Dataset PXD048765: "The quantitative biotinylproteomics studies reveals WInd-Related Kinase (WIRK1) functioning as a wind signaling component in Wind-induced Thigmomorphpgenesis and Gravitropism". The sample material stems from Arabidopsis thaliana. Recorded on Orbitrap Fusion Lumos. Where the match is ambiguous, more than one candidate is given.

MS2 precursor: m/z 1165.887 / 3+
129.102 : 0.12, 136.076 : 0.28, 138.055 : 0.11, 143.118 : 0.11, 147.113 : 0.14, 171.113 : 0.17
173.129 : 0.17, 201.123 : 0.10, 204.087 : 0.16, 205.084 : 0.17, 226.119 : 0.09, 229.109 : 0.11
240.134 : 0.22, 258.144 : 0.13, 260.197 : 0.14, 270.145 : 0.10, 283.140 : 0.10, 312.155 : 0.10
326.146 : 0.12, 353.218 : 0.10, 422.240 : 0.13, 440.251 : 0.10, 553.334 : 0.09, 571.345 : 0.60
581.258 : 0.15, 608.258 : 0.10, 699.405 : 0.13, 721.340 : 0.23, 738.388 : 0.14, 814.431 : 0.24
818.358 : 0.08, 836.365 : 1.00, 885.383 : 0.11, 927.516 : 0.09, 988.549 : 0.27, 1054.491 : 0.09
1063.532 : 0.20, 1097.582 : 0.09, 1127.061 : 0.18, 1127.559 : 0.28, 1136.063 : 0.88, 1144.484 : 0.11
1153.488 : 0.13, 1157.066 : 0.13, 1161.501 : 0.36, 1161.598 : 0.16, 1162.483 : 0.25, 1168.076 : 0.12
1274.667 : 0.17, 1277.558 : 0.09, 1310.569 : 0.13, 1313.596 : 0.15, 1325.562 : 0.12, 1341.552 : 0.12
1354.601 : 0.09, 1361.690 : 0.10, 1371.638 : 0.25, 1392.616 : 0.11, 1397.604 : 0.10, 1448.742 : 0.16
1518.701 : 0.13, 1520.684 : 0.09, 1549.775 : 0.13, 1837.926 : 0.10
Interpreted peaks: 147.11 is y1; 260.20 is y2; 571.35 is y5; 699.41 is y6; 814.43 is y7; 927.52 is y8; 1161.60 is y10; 1274.67 is y11; 1361.69 is y12; 1448.74 is y13; 1549.78 is y14; 608.26 is b5; 721.34 is b6; 836.37 is b7; 1161.50 is b10; 581.26 is b10²⁺; 1371.64 is b12; 1518.70 is b13; 129.10 is y1-H2O; 553.33 is y5-H2O; 1097.58 is y10-CH4SO; 1054.49 is y19-NH3²⁺; 738.39 is b7-H3PO4; 818.36 is b7-H2O; 1063.53 is b10-H3PO4; 1144.48 is b10-NH3; 1354.60 is b12-NH3; 173.13 is internal SL-CO; 201.12 is internal SL; 226.12 is internal QP; 312.16 is internal PDV; 326.15 is internal PNN
Proposed sequence: VRS(+79.97)GQLDPNNPIFGQNETSSLSM(+15.99)IDQPDVLK (0.99)
Mods: phosphorylation on S3 and oxidation on M23
Formula: C145H236N41O55PS
Calculated monoisotopic mass: 3494.6389 Da
Share of listed intensity explained: 52%
Taxon: Arabidopsis thaliana
Order not fixed by the main ion series: V1-Q5, P8-N10, P11-I12, G14-E17, S22-M23, P27-V29